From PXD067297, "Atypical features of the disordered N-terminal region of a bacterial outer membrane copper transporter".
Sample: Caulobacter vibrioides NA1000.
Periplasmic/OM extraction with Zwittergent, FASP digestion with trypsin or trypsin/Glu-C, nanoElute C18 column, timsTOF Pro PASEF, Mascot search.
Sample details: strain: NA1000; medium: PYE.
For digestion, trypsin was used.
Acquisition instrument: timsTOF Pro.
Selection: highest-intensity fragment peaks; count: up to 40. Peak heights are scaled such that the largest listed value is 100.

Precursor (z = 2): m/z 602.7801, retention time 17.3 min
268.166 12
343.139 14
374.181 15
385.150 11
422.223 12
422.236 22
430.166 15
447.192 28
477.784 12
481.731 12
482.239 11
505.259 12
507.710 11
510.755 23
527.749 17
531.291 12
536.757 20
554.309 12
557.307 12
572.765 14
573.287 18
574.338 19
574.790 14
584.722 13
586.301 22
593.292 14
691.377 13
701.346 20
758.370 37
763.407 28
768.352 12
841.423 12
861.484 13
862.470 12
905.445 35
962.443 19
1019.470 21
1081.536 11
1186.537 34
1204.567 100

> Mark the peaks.
y5 (573.29), y6 +Q (701.35), y7 +G (758.37), y8 +F (905.45), y9 +G (962.44), y9++ (481.73), y10 +G (1019.47), b5 (447.19), b5-NH3 (430.17)

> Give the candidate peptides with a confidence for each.
NAGGFGQGGFHR - 99%

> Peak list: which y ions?
y5, y6, y7, y8, y9 and y10.

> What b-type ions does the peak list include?
b5.

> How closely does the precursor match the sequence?
Compared with the calculated m/z (602.7840), the error amounts to -6.4 ppm.